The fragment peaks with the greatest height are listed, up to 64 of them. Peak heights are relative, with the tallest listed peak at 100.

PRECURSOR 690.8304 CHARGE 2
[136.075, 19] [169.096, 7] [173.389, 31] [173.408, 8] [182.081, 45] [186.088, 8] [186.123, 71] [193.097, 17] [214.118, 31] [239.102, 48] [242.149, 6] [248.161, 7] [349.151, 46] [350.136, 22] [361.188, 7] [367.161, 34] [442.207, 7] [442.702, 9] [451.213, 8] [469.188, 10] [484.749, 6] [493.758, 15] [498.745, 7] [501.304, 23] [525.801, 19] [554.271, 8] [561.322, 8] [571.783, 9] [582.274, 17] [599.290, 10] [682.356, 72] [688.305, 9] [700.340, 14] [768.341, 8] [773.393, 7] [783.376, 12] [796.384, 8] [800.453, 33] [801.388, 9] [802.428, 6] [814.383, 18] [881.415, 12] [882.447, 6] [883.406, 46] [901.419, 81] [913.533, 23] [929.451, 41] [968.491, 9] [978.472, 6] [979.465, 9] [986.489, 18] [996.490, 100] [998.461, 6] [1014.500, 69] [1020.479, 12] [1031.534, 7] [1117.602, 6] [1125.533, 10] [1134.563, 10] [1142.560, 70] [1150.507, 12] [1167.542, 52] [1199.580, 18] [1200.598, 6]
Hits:
1) NVFTHTNSIQGY: 0.99
PTMs: none
Elemental formula: C61H89N17O20
Theoretical neutral mass: 1379.6470 Da
Explained intensity: 64%
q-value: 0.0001
Observed mass: 1379.646 Da
Specificity: one end was not made by the enzyme
Order taken from the database: N1-V2, T4-H5
What each peak is: b9-H2O = 996.490, b8 = 901.419, a2 = 186.123, b10 = 1142.560, b9 = 1014.500, y10 = 1167.542, y2 = 239.102, y3-H2O = 349.151, b8-H2O = 883.406, y1 = 182.081, y3 = 367.161, b2 = 214.118, y3-NH3 = 350.136, immonium Y = 136.075, b11 = 1199.580, b7 = 814.383, b6 = 700.340, y9 = 1020.479, y10-NH3 = 1150.507, b5 = 599.290, b10-NH3 = 1125.533, b10^2 = 571.783, b8-NH3^2 = 442.702, b8^2 = 451.213, internal QG = 186.088, b8-H2O^2 = 442.207, b9-H2O^2 = 498.745, b3 = 361.188, internal IQ = 242.149

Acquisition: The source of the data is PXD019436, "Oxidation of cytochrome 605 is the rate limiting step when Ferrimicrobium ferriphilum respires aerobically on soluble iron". Source organism: Ferrimicrobium acidiphilum DSM 19497. Conditions of this sample: run type: fraction series; strain: DSM 19497; material: cells; fraction: basic reverse phase fraction 09. Proteolysis: trypsin. MS2 spectra: HCD, acquired on Orbitrap Fusion.